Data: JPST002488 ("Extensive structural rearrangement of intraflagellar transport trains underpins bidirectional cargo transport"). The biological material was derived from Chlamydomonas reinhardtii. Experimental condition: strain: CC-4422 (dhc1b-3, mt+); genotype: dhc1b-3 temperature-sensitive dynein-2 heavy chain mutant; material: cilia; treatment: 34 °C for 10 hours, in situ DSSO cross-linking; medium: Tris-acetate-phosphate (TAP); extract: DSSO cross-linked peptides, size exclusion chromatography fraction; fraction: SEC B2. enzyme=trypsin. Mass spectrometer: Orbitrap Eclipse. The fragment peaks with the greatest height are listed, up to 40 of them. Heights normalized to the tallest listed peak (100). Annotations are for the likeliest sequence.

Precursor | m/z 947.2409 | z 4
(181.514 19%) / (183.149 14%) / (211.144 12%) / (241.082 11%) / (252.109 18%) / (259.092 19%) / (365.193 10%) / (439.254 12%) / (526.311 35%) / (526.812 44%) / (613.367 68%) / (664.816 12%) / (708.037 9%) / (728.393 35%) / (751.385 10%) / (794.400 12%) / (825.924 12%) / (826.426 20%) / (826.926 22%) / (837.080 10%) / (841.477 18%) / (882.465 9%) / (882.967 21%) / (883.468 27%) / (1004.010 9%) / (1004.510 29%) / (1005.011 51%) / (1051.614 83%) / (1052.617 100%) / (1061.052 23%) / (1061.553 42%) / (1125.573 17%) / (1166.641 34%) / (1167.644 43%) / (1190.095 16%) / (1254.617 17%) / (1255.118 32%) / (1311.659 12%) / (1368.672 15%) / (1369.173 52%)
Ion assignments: 613.367 y5, 728.393 y6 +D, 841.477 y7 +L, 1051.614 y9 +PL, 526.311 y9²⁺, 1166.641 y10 +D, 252.109 b2 +NH, 365.193 b3 +L, 825.924 b14²⁺, 882.465 b15²⁺ +I, 1004.010 b17²⁺ +EN, 439.254 internal-LDPL, 526.812 y9²⁺ iso1, 826.426 b14²⁺ iso1, 826.926 b14²⁺ iso2, 1052.617 y9 iso1, 1167.644 y10 iso1
Sequences that fit:
* NHLEEC[Carbamidomethyl]LAFGRPLLIENIEEELDPLLDPVLER (highly likely)
Share of listed intensity explained: 54% | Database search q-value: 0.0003 | Stretches of unproven order: N1-H2, E4-L14, E16-N17, I18-L22, P24-L25, P28-R32